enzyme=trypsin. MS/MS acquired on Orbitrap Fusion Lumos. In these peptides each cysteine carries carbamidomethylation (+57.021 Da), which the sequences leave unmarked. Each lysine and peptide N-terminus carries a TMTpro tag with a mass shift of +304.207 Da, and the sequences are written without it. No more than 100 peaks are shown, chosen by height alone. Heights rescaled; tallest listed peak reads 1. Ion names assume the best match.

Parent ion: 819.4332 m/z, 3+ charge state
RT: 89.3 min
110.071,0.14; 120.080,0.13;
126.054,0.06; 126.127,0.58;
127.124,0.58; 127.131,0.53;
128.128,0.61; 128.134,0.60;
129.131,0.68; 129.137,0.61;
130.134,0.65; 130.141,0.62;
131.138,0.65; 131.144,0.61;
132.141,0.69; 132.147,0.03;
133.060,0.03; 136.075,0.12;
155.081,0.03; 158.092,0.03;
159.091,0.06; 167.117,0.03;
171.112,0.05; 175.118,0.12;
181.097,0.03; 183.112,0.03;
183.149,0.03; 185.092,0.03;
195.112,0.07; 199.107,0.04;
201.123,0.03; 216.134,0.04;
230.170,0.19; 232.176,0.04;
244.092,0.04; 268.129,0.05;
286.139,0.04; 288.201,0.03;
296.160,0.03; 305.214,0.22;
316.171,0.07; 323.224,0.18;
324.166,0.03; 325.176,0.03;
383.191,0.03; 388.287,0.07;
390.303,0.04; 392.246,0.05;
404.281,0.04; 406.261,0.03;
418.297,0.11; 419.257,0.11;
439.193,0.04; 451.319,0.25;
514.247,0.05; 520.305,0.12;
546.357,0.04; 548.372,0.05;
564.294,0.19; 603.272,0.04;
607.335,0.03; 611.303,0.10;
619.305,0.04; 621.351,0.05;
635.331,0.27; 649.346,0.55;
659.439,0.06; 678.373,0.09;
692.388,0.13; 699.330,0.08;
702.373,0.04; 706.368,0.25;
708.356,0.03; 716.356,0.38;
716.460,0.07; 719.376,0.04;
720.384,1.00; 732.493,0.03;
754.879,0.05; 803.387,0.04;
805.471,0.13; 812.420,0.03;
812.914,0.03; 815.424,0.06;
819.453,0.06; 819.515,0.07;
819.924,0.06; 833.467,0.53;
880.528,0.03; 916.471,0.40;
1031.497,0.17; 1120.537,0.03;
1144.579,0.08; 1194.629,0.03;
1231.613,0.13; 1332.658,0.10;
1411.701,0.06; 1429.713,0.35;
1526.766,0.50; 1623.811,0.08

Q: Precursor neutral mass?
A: Using (m/z − 1.00728) × 3, the mass is 2455.278 Da.

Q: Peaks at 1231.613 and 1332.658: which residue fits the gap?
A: A residue mass of 101.048, that of threonine (T), matches the observed gap of 101.045.

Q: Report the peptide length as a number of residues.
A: Number of residues: 20.

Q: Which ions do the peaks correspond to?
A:
y5 619.305
y6 716.356
y7 815.424
y8 916.471
y9 1031.497
y10 1144.579
y11 1231.613
y12 1332.658
y13 1429.713
y14 1526.766
y15 1623.811
y15^2 812.420
b1 419.257
b2 520.305
b3 649.346
b4 720.384
b5 833.467
y6-NH3 699.330
y13-H2O 1411.701
y14-H2O^2 754.879
b4-H2O 702.373
a3 621.351
a4 692.388
a5 805.471
internal PP-CO 167.117
internal PT-CO 171.112
internal PT-H2O 181.097
internal SL-H2O 183.112
internal PS 185.092
internal PP 195.112
internal PT 199.107
internal SL 201.123
internal PTS-H2O 268.129
internal PTS 286.139
internal PPT 296.160
internal PPTS 383.191
internal PTSLD 514.247
internal PPTSLD 611.303
cleaved tag 305.214
reporter ion 126.127
reporter ion 127.124
reporter ion 127.131
reporter ion 128.128
reporter ion 128.134
reporter ion 129.131
reporter ion 129.137
reporter ion 130.134
reporter ion 130.141
reporter ion 131.138
reporter ion 131.144
reporter ion 132.141
reporter ion 132.147

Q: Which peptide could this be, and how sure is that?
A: NTEALPPPTSLDTVPSRDEL (confidence 0.99)

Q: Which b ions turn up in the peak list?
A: b1, b2, b3, b4 and b5.

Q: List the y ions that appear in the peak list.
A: y5, y6, y7, y8, y9, y10, y11, y12, y13, y14 and y15.

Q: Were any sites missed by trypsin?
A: 1, namely after R17.